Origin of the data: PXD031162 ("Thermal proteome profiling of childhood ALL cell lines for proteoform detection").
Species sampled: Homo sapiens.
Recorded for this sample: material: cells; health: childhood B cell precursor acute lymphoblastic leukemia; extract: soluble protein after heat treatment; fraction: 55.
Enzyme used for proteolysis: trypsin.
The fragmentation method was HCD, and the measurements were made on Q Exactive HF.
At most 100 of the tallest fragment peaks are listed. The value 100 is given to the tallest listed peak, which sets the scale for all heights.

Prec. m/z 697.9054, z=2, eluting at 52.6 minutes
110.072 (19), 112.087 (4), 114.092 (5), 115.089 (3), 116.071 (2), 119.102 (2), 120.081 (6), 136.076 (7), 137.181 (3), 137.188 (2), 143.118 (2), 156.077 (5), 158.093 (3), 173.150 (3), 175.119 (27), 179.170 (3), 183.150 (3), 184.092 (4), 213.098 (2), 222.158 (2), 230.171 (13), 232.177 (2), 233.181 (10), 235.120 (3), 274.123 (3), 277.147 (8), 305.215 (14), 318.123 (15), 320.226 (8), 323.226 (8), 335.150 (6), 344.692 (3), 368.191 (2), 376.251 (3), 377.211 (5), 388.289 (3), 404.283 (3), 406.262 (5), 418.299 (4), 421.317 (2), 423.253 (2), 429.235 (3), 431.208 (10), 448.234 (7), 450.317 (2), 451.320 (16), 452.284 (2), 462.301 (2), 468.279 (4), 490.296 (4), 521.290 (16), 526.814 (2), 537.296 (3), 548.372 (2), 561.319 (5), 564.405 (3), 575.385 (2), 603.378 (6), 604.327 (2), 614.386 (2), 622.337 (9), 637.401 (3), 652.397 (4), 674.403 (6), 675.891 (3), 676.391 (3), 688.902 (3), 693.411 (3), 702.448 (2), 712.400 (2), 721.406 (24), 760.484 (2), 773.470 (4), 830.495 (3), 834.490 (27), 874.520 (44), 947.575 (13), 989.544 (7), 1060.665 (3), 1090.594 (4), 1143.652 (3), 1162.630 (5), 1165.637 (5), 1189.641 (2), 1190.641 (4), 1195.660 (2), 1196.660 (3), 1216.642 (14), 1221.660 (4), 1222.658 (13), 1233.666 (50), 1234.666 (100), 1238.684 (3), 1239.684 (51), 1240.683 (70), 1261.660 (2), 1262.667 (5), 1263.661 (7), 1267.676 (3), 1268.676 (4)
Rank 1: (tmtpro)-TDTVLILC(cam)R [0.99]
Mods: a TMTpro tag on the N-terminus and carbamidomethylation on C8
Calculated monoisotopic mass: 1393.7924 Da
Share of listed intensity explained: 31%
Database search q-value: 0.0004
From protein: Calcyclin-binding protein (CACYBP, Q9HB71)
Species: Homo sapiens
Peaks accounted for:
ion	m/z
y(1)+	175.119
y(2)+	335.150
y(3)+	448.234
y(4)+	561.319
y(5)+	674.403
y(6)+	773.470
y(7)+	874.520
y(8)+	989.544
b(1)+	406.262
b(2)+	521.290
b(3)+	622.337
b(4)+	721.406
b(5)+	834.490
b(6)+	947.575
b(7)+	1060.665
y(1)-NH3+	158.093
y(2)-NH3+	318.123
y(3)-NH3+	431.208
b(3)-H2O+	604.327
a(4)+	693.411
prec-H2O++	688.902
int DTVL	429.235
Imm-R-NH3	112.087
tag ion	305.215